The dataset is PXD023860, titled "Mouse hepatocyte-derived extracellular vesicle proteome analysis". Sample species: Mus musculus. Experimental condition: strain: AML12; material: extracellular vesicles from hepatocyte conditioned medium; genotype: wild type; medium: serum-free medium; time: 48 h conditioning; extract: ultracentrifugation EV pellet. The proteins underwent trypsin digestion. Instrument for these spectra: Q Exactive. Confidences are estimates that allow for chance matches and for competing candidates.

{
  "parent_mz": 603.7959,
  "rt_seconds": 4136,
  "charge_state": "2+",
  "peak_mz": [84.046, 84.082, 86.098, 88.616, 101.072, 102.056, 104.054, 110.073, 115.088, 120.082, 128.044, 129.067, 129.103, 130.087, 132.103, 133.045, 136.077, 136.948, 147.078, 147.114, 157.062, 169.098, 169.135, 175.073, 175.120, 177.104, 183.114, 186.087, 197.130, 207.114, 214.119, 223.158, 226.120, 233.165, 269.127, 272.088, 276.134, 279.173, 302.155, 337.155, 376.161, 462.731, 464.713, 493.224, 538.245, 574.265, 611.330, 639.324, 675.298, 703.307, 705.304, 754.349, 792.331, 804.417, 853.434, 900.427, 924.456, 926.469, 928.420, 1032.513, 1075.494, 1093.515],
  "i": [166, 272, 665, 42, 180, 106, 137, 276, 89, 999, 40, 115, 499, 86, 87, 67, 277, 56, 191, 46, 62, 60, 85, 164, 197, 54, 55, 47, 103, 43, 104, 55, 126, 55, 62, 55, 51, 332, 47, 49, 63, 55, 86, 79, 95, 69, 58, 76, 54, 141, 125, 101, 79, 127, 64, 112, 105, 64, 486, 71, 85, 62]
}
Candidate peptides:
1) SSDGAREPQFI (prob. 0.98)
Formula: C51H79N15O19; Theoretical neutral mass: 1205.5677 Da; Bonds covered: 5 of 10; Neutral mass: 1205.577 Da; Specificity: one end was not made by the enzyme; Order not fixed by the main ion series: D3-R6, P8-Q9
Fragment matches: {"imm. E-18": 84.05, "imm. L/I": 86.10, "imm. Q": 101.07, "imm. E": 102.06, "imm. F": 120.08, "int(GA)": 129.07, "y1": 132.10, "a2": 147.08, "b2-18": 157.06, "b2": 175.07, "int(PQ)": 226.12, "b3-18": 272.09, "int(QF)": 276.13, "y2": 279.17, "b9^2+": 464.71, "b10^2+": 538.25, "b6": 574.27, "b7": 703.31, "a9": 900.43, "b9": 928.42, "y9": 1032.51, "b10": 1075.49}